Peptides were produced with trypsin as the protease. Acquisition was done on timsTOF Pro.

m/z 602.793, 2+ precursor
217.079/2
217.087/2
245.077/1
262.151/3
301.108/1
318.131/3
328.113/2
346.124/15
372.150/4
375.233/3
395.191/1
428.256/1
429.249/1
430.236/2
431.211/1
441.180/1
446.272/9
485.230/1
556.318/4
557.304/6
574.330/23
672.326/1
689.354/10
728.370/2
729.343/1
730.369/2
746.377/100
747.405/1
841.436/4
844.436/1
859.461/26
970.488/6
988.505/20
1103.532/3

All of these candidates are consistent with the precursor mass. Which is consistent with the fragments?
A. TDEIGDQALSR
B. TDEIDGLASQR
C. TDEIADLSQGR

Answer: A
Matched fragment ions of the b and y series: 12 for A, 8 for B and 7 for C.

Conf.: near certain
Peaks accounted for: y2+ 262.151, y3+ 375.233, y4+ 446.272, y5+ 574.330, y6+ 689.354, y7+ 746.377, y8+ 859.461, y8++ 430.236, y9+ 988.505, y10+ 1103.532, b2+ 217.079, b3+ 346.124, y4-H2O+ 428.256, y4-NH3+ 429.249, y5-H2O+ 556.318, y5-NH3+ 557.304, y6-NH3+ 672.326, y7-H2O+ 728.370, y9-H2O+ 970.488, b3-H2O+ 328.113, a3+ 318.131, int(DE) 245.077, int(GDQA) 372.150